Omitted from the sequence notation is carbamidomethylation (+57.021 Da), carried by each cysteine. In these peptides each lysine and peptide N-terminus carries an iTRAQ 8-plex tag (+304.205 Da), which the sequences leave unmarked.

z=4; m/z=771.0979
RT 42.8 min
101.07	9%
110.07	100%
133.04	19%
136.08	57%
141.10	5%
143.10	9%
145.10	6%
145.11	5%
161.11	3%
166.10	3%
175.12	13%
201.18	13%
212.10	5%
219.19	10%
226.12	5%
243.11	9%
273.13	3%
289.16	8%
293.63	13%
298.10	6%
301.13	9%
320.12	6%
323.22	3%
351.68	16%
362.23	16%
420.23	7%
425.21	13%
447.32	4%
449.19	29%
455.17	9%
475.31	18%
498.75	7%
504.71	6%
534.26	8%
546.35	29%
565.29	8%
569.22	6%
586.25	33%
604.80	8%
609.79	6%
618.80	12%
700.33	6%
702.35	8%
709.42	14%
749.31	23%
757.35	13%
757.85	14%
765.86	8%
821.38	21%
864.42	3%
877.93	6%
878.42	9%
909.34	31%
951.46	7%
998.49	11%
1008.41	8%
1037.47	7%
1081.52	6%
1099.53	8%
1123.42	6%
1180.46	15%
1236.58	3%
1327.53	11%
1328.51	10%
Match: unassigned
Measured neutral mass: 3080.362 Da

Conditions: Cleavage enzyme: trypsin. Tandem mass spectra were obtained on Q Exactive.